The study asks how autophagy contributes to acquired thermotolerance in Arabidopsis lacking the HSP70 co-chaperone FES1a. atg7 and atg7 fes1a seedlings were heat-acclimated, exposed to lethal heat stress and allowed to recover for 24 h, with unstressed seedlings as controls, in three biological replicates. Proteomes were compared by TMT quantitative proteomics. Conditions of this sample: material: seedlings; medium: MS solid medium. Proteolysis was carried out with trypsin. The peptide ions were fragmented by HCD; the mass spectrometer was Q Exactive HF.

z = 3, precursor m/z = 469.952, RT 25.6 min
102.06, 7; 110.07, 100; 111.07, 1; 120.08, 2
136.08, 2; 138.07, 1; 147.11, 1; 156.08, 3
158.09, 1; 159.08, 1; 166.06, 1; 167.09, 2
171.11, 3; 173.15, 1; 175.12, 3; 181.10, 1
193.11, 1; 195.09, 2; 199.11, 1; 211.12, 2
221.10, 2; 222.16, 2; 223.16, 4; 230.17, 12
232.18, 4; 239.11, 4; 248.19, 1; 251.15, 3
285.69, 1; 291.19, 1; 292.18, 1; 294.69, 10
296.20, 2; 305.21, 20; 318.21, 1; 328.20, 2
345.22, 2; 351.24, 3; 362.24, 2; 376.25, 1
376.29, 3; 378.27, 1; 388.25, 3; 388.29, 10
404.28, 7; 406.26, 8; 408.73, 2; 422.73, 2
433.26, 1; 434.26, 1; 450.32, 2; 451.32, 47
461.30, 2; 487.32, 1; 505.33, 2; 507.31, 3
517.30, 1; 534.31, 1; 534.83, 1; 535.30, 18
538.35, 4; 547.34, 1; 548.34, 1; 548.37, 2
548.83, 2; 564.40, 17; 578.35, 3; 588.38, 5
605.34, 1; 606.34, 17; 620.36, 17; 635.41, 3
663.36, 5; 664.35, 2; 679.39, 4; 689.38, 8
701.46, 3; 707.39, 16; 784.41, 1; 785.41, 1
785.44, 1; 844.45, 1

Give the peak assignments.
451.32,y1 +K[TMTpro]
564.40,y2 +L
701.46,y3 +H
351.24,y3++
406.26,b1 +[TMTpro]-T
535.30,b2 +E
606.34,b3 +A
707.39,b4 +T
844.45,b5 +H
422.73,b5++
517.30,b2-H2O
689.38,b4-H2O
378.27,a1
507.31,a2
578.35,a3
679.39,a4
211.12,internal TH-CO
221.10,internal TH-H2O
223.16,internal HL-CO
239.11,internal TH
251.15,internal HL
102.06,immonium E
110.07,immonium H
305.21,whole tag

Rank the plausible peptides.
[TMTpro]-TEATHLK[TMTpro]
Estimated probability: 99%
Competing matches: nothing close

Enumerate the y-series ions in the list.
y1, y2 and y3.

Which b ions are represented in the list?
b1, b2, b3, b4 and b5.

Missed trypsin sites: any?
The peptide contains none.

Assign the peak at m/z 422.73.
m/z 422.73 = b5++; the first 5 residues (TEATH), charge 2+.